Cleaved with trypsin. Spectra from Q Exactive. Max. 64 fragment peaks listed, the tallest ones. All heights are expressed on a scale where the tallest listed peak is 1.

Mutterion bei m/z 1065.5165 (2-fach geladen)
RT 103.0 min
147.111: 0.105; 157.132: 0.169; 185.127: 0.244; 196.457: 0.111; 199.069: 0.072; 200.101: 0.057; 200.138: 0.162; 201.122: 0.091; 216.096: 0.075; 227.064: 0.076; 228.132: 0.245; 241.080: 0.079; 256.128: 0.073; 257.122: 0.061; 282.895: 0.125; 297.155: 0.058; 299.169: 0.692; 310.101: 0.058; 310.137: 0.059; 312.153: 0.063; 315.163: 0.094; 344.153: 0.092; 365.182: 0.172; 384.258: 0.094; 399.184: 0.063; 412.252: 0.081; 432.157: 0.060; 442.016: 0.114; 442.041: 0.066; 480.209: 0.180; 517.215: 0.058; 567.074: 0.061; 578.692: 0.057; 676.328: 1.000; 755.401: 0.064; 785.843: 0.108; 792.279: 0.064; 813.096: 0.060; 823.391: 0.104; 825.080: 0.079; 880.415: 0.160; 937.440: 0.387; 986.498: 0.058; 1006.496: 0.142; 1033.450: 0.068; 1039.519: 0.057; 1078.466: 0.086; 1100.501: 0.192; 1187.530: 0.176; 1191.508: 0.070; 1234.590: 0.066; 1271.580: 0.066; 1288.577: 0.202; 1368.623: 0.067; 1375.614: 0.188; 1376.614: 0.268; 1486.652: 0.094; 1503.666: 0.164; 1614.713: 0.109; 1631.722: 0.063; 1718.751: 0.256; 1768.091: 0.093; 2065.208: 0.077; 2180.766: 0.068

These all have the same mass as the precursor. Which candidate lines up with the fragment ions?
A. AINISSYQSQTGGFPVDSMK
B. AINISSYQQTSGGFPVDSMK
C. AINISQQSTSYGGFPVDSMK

Option C. Counting the matched b and y ions gives 12 for A, 12 for B and 18 for C.

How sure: 99%
Assignments: 147.11 [y1], 365.18 [y3], 480.21 [y4], 676.33 [y6], 823.39 [y7], 880.42 [y8], 937.44 [y9], 1100.50 [y10], 1187.53 [y11], 1288.58 [y12], 1375.61 [y13], 1503.67 [y14], 1631.72 [y15], 1718.75 [y16], 185.13 [b2], 299.17 [b3], 412.25 [b4], 755.40 [b7], 1486.65 [y14-NH3], 157.13 [a2], 384.26 [a4], 200.14 [int IN-CO], 201.12 [int IS], 216.10 [int SQ], 228.13 [int IN], 257.12 [int QQ], 297.16 [int NIS-H2O], 312.15 [int PVD], 315.16 [int NIS], 344.15 [int SQQ], 399.18 [int PVDS], 1376.61 [y13 M+1]